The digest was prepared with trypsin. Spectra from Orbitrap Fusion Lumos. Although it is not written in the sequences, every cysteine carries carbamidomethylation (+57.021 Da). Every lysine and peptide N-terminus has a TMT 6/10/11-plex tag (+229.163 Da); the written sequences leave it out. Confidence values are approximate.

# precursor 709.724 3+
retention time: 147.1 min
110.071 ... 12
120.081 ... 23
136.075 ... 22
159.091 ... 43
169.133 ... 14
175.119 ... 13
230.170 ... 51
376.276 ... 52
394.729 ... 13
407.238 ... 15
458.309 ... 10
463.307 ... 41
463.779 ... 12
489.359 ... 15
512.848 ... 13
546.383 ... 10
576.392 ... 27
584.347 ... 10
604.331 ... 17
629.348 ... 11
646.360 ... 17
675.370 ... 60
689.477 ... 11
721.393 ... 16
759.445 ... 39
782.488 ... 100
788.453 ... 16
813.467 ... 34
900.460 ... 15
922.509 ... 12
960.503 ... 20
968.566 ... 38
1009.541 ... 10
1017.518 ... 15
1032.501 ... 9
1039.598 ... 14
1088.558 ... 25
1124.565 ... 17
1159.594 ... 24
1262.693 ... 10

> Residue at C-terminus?
R, that is, arginine.

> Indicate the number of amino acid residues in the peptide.
Length: 18 residues.

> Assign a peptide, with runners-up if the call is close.
TICALGDGAAWPVQGLIR
Assignment confidence: confident

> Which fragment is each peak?
159.091  immonium W
175.119  y1
230.170  cleaved tag
458.309  y4
604.331  b3
675.370  b4
782.488  y7
788.453  b5
960.503  b7
968.566  y8
1017.518  b8
1039.598  y9
1088.558  b9
1159.594  b10

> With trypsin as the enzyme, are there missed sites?
Zero.

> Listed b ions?
b3, b4, b5, b7, b8, b9 and b10.

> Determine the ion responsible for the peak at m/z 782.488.
The peak at m/z 782.488 is the ion y7, which here means the last 7 residues (PVQGLIR), charge 1+.

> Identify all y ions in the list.
y1, y4, y7, y8 and y9.